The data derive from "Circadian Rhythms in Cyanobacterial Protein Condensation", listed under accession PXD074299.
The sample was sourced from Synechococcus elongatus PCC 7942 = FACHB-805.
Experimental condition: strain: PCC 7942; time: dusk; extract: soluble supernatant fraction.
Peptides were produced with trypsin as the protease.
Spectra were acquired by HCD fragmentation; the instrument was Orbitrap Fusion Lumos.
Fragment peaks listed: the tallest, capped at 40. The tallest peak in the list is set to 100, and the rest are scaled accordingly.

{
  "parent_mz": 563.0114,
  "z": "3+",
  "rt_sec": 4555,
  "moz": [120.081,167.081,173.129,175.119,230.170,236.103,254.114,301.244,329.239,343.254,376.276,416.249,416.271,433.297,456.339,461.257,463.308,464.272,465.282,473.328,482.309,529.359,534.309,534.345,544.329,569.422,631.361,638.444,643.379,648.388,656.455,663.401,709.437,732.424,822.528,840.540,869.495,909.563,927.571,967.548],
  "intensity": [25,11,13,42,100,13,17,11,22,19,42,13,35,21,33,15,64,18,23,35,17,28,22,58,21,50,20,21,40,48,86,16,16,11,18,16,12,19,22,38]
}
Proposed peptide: [TMT6plex]-ISEPAAAVFVPK[TMT6plex] - 0.90
Molecular formula: C74[13C]8H133N15[15N]2O20
Theoretical neutral mass: 1686.0122 Da
Intensity explained: 20%
Backbone bonds with an ion: 4 of 11
From protein: DUF3352 domain-containing protein (Synpcc7942_0614, Q31QM3)
Protein positions: 42-53
Species: Synechococcus elongatus
Neutral mass: 1686.012 Da
Order taken from the database: S2-A7, V8-V10
Peak labels:
ion	m/z
Imm-F	120.081
cleaved tag	230.170
b1	343.254
y1	376.276
y2	473.328
b7	869.495
Apparently also in the isolation window: [TMT6plex]-ILLSPSSLNASK[TMT6plex] (3+), giving b2 456.339, y2 463.308, y3 534.345, b3 569.422, y4 648.388, b4 656.455, b6 840.540, b7 927.571